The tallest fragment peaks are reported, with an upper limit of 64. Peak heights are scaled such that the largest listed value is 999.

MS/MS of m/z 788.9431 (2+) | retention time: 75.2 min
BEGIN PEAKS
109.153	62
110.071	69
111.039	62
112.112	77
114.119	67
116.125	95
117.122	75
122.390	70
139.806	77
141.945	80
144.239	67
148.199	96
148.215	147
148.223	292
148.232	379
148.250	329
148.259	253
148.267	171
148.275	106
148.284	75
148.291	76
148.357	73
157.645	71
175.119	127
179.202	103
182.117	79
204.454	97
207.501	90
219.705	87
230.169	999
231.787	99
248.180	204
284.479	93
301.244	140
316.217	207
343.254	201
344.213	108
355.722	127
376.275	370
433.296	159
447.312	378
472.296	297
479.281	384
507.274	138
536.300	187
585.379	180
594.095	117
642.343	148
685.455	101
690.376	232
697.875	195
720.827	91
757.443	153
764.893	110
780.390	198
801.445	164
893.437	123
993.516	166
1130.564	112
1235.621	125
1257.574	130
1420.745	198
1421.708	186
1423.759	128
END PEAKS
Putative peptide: [TMT6plex]-IEIVGNC[Carbamidomethyl]DAK[TMT6plex] 99%
Mods: a TMT 6/10/11-plex tag on the N-terminus, carbamidomethylation on C7 and a TMT 6/10/11-plex tag on K10; Molecular formula: C62[13C]8H119N15[15N]2O21S; Error: +1.3 ppm; Backbone bonds with an ion: 6 of 9; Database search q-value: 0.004; From protein: asparagine--tRNA ligase (NARS2, A0ABI8AEM0); Position in protein: 115-124; Organism: Felis catus; Observed mass: 1575.872 Da; Residues the ladder does not order: G5-D8
Interpreted peaks:
BEGIN PEAKS
109.153	62 n/a
110.071	69 n/a
111.039	62 n/a
112.112	77 n/a
114.119	67 n/a
116.125	95 n/a
117.122	75 n/a
122.390	70 n/a
139.806	77 n/a
141.945	80 n/a
144.239	67 n/a
148.199	96 n/a
148.215	147 n/a
148.223	292 n/a
148.232	379 n/a
148.250	329 n/a
148.259	253 n/a
148.267	171 n/a
148.275	106 n/a
148.284	75 n/a
148.291	76 n/a
148.357	73 n/a
157.645	71 n/a
175.119	127 n/a
179.202	103 n/a
182.117	79 n/a
204.454	97 n/a
207.501	90 n/a
219.705	87 n/a
230.169	999 whole tag
231.787	99 n/a
248.180	204 n/a
284.479	93 n/a
301.244	140 n/a
316.217	207 n/a
343.254	201 b1
344.213	108 n/a
355.722	127 n/a
376.275	370 y1
433.296	159 n/a
447.312	378 y2
472.296	297 b2
479.281	384 n/a
507.274	138 n/a
536.300	187 n/a
585.379	180 b3
594.095	117 n/a
642.343	148 n/a
685.455	101 n/a
690.376	232 n/a
697.875	195 n/a
720.827	91 n/a
757.443	153 n/a
764.893	110 n/a
780.390	198 n/a
801.445	164 n/a
893.437	123 y6
993.516	166 n/a
1130.564	112 b8
1235.621	125 n/a
1257.574	130 n/a
1420.745	198 n/a
1421.708	186 n/a
1423.759	128 n/a
END PEAKS

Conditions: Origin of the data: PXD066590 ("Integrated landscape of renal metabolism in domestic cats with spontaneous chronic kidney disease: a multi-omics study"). Species of origin: Felis catus. Sample conditions: material: kidney cortex. Digestion enzyme: trypsin. Spectra from Orbitrap Fusion Lumos.